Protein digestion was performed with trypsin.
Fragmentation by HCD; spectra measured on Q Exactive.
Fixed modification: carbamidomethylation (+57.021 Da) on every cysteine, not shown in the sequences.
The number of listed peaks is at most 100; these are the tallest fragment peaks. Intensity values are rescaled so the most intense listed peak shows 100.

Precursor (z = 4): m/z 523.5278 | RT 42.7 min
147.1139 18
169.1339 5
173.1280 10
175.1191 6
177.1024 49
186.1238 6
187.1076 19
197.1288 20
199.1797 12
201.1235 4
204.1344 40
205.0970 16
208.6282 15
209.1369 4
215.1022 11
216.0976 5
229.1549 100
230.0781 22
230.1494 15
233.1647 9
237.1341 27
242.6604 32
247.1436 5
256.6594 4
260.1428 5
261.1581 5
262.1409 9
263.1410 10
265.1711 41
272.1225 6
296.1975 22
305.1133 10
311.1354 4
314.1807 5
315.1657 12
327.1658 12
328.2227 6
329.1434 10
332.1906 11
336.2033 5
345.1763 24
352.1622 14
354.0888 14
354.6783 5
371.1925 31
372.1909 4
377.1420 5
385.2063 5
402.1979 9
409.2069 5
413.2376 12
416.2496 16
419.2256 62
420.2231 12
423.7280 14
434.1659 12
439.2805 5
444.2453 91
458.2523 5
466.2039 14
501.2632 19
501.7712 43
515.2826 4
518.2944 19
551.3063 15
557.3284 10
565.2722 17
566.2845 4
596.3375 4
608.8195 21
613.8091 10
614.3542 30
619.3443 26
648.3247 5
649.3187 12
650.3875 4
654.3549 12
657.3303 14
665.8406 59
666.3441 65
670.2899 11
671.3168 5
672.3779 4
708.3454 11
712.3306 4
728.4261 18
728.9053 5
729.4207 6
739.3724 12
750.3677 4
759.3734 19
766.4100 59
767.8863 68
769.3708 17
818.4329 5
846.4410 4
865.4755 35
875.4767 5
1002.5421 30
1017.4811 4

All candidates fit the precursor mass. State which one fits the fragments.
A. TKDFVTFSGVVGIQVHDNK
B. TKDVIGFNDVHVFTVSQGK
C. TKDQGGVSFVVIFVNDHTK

B fits best.

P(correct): 99%
What each peak is: y1 = 147.1139, internal TV-CO = 173.1280, internal GF-CO = 177.1024, y2-H2O = 186.1238, y2-NH3 = 187.1076, internal TV = 201.1235, y2 = 204.1344, internal GF = 205.0970, internal DV = 215.1022, internal SQ = 216.0976, internal ND = 230.0781, b2 = 230.1494, internal VH = 237.1341, internal VF = 247.1436, y3-H2O = 314.1807, y3-NH3 = 315.1657, b3-H2O = 327.1658, internal NDV = 329.1434, y3 = 332.1906, internal VHV = 336.2033, b3 = 345.1763, internal DVH = 352.1622, internal VSQG = 372.1909, internal DVIG = 385.2063, y4-NH3 = 402.1979, a4 = 416.2496, y4 = 419.2256, internal GFND = 434.1659, b4 = 444.2453, internal NDVH = 466.2039, y5-NH3 = 501.2632, y9++ = 501.7712, y5 = 518.2944, y10++ = 551.3063, b5 = 557.3284, b6-H2O = 596.3375, y11++ = 608.8195, b11++ = 613.8091, b6 = 614.3542, y6 = 619.3443, y12-NH3++ = 657.3303, y12++ = 665.8406, y12++ 13C = 666.3441, y13++ = 739.3724, y14-NH3++ = 759.3734, y7 = 766.4100, y14++ = 767.8863, y8 = 865.4755, y9 = 1002.5421